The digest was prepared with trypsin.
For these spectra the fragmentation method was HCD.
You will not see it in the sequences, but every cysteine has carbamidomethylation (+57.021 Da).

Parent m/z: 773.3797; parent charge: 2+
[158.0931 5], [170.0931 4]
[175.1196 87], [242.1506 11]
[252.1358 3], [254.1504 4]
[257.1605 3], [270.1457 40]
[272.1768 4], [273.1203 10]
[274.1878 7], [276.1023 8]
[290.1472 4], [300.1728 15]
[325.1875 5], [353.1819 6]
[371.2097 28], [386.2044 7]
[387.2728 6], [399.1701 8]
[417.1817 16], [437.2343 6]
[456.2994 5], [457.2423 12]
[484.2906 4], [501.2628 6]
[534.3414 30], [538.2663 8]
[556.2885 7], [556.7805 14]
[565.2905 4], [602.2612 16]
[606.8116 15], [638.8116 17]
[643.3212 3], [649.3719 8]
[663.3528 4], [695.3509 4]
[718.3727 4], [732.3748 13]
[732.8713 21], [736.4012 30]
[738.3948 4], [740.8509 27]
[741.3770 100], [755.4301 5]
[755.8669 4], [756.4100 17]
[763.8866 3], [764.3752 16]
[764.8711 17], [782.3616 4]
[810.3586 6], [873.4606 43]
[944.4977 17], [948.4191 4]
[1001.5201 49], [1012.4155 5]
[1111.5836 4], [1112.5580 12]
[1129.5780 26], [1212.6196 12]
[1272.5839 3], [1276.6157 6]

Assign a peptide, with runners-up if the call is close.
1) (+43.01)-Q(+0.98)IMQGAHSDFIVR: confident, 99%

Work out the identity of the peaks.
y1 (175.1196), y9 (1001.5201), y7 (873.4606), y6 (736.4012), y4 (534.3414), y10 (1129.5780), p-NH3++ (764.8711), y8 (944.4977), b3 (417.1817), b5 (602.2612), p-H2O++ (764.3752), y10-NH3++ (556.7805), y10-NH3 (1112.5580), y5 (649.3719), b3-H2O (399.1701), y10-H2O++ (556.2885), y2 (274.1878), y3 (387.2728), b7 (810.3586), y9++ (501.2628), y7++ (437.2343), y1-NH3 (158.0931), b9 (1012.4155), y10++ (565.2905), a7 (782.3616), y2-NH3 (257.1605)

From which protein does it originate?
cGMP-dependent protein kinase 1 (PRKG1, Q13976), residues 411 to 423.